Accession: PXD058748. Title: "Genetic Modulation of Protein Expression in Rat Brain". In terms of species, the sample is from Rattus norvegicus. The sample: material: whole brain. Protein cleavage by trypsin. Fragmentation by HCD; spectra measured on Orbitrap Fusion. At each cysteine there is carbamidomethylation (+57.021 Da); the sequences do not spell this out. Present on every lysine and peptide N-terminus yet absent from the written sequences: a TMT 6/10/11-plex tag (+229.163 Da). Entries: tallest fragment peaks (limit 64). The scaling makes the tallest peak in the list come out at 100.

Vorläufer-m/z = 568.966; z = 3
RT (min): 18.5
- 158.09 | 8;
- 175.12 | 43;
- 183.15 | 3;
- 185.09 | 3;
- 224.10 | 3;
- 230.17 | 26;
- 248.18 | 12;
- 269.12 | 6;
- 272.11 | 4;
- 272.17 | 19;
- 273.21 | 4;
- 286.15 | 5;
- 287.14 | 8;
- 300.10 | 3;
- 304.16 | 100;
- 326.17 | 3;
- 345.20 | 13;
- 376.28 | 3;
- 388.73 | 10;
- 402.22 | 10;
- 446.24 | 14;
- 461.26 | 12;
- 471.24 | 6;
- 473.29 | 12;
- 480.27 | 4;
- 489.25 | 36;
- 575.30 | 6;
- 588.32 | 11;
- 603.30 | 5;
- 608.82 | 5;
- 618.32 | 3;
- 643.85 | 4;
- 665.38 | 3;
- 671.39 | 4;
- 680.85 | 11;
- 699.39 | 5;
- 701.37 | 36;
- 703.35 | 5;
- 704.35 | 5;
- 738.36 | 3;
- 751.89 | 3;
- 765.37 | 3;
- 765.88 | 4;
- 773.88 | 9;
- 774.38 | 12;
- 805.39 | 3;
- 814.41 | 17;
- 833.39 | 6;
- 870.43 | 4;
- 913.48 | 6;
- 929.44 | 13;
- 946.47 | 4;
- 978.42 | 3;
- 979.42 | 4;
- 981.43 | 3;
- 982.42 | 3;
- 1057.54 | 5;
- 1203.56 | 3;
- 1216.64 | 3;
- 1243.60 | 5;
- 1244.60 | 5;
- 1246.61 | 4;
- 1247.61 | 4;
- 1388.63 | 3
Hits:
  DGSPLDDKDER, probability 99%
Formula: C65[13C]8H119N17[15N]2O27; Monoisotopic mass: 1703.8732 Da; Share of listed intensity explained: 71%; Bonds covered: 9 of 10; Measured neutral mass: 1703.876 Da
Assigned peaks: 304.16 [y2] | 175.12 [y1] | 701.37 [b9 2+] | 489.25 [b3] | 230.17 [whole tag] | 814.41 [b6] | 446.24 [y5 2+] | 345.20 [b1] | 929.44 [b7] | 461.26 [a3] | 473.29 [DK internal] | 588.32 [DDK internal] | 680.85 [y10 2+] | 388.73 [y4 2+] | 402.22 [b2] | 158.09 [y1-NH3] | 287.14 [y2-NH3] | 471.24 [b3-H2O] | 913.48 [PLDDKD internal] | 608.82 [y8 2+] | 286.15 [y2-H2O] | 699.39 [b5] | 703.35 [DDKD internal] | 643.85 [b8 2+] | 671.39 [a5] | 326.17 [PLD internal] | 185.09 [SP internal] | 1216.64 [y8]